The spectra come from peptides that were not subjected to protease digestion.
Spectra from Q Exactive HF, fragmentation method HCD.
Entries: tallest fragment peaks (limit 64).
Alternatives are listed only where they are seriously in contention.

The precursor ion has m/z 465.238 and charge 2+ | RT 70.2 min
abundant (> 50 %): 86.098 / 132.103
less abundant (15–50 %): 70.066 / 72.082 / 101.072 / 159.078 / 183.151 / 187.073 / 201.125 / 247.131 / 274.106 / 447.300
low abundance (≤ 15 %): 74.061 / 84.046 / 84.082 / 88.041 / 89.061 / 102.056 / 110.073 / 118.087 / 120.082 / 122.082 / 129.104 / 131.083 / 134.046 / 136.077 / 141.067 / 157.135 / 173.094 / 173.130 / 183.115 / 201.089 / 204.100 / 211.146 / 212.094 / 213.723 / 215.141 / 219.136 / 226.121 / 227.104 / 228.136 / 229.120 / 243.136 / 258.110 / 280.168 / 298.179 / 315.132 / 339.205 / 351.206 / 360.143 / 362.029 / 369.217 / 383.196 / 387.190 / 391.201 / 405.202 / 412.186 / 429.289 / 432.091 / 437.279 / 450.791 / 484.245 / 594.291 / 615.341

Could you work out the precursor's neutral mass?
First m/z − 1.00728, then × 2: 928.461 Da.

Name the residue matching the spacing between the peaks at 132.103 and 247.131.
Between the peaks lies a gap of 115.028, matching aspartate (D), for which the residue mass is 115.027.

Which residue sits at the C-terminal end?
Leucine or isoleucine (L/I)

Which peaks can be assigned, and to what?
132.103 y1 +L
247.131 y2 +D
405.202 y4 +SA
615.341 y6 +PI
187.073 b2 +GE
315.132 b3 +Q
412.186 b4 +P
229.120 y2-18
387.190 y4-18
594.291 b6-18
159.078 a2
173.130 int. IS-28
183.115 int. IS-18
183.151 int. PI-28
201.125 int. IS
211.146 int. PI
226.121 int. QP
258.110 int. EQ
274.106 int. SAD
280.168 int. PIS-18
298.179 int. PIS
339.205 int. QPI
369.217 int. PISA
484.245 int. PISAD
70.066 imm(P)
84.046 imm(E-18)
86.098 imm(L/I)
88.041 imm(D)
101.072 imm(Q)
102.056 imm(E)

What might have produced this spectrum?
GEQPISADL, 0.99

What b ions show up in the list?
b2, b3 and b4.